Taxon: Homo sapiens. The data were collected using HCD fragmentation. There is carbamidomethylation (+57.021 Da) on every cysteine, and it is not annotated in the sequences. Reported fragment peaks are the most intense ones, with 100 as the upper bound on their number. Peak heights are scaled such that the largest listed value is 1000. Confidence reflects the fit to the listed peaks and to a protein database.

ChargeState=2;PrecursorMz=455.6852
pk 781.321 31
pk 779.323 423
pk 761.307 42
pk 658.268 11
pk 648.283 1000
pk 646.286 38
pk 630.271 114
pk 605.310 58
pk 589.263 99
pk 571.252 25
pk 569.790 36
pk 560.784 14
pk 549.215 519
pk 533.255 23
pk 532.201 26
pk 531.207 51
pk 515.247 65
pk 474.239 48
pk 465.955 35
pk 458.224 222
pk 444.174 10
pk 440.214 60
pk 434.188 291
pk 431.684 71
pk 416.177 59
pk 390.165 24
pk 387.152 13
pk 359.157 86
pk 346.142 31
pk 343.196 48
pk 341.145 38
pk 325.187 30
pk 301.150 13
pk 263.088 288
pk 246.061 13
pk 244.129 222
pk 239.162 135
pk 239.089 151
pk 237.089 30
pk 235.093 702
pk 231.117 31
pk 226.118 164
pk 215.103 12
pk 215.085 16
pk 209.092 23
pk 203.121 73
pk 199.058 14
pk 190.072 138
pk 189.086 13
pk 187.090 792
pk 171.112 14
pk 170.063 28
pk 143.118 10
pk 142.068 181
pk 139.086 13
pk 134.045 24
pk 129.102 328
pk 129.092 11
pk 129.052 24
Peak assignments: 134.045 -> y1 | 203.121 -> int(MV-CO) | 215.103 -> int(VD) | 231.117 -> int(MV) | 235.093 -> a2 | 244.129 -> int(DK) | 263.088 -> b2 | 301.150 -> int(KDG) | 343.196 -> int(VDK) | 346.142 -> int(MVD) | 359.157 -> int(DKD) | 390.165 -> y7 2+ | 416.177 -> y4-H2O | 434.188 -> y4 | 458.224 -> int(VDKD) | 474.239 -> int(MVDK) | 531.207 -> y5-H2O | 549.215 -> y5 | 630.271 -> y6-H2O | 648.283 -> y6 | 761.307 -> y7-H2O | 779.323 -> y7
ID: MMVDKDGD, probability 99%
Modified residues: none
Elemental formula: C35H59N9O15S2
Theoretical neutral mass: 909.3572 Da
Matched intensity: 61%
Bonds covered: 5 of 7
From protein: T-complex protein 1 subunit epsilon (CCT5, P48643)
Protein's organism: Homo sapiens